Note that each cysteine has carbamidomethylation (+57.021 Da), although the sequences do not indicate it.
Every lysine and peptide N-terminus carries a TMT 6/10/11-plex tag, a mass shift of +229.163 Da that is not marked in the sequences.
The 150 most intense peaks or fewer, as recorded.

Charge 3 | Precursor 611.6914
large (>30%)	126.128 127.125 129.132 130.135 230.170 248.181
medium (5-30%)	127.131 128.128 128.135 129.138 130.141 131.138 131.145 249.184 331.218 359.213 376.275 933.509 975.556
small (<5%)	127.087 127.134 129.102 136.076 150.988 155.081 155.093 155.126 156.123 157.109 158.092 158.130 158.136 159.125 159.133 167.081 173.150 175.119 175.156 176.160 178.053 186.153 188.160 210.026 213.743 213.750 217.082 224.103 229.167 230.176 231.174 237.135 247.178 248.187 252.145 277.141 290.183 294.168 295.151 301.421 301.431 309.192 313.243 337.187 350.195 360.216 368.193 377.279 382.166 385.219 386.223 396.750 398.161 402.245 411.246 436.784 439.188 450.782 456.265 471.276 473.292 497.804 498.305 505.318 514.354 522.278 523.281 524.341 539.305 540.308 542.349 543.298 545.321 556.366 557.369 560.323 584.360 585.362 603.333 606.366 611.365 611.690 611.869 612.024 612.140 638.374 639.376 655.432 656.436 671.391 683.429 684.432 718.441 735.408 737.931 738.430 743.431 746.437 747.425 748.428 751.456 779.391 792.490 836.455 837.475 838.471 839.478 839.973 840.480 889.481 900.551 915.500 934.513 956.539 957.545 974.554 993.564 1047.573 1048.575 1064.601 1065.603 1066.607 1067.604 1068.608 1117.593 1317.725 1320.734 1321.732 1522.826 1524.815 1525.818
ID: EPSKPTETEK [near certain, 99%]
Modifications: only the fixed ones
Precursor error: +1.3 ppm
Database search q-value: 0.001
Protein match: Neurofilament heavy polypeptide (Nefh, P19246)
Position in protein: 999-1008
Fragment ions: 376.275 y(1); 505.318 y(2); 606.366 y(3); 735.408 y(4); 836.455 y(5); 933.509 y(6); 737.931 y(9)^2+; 359.213 b(1); 456.265 b(2); 543.298 b(3); 900.551 b(4); 450.782 b(4)^2+; 915.500 y(6)-H2O; 331.218 a(1); 611.690 parent^3+; 230.170 tag ion; 126.128 reporter ion; 127.125 reporter ion; 127.131 reporter ion; 127.134 reporter ion; 128.128 reporter ion; 128.135 reporter ion; 129.132 reporter ion; 129.138 reporter ion; 130.135 reporter ion; 130.141 reporter ion; 131.138 reporter ion; 131.145 reporter ion; 231.174 tag ion iso1; 360.216 b(1) iso1; 377.279 y(1) iso1; 612.024 parent^3+ iso1; 738.430 y(9)^2+ iso1; 934.513 y(6) iso1

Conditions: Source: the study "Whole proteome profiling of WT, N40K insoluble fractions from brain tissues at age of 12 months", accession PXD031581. Sample species: Mus musculus. Enzyme: trypsin. Setup: Q Exactive HF, HCD.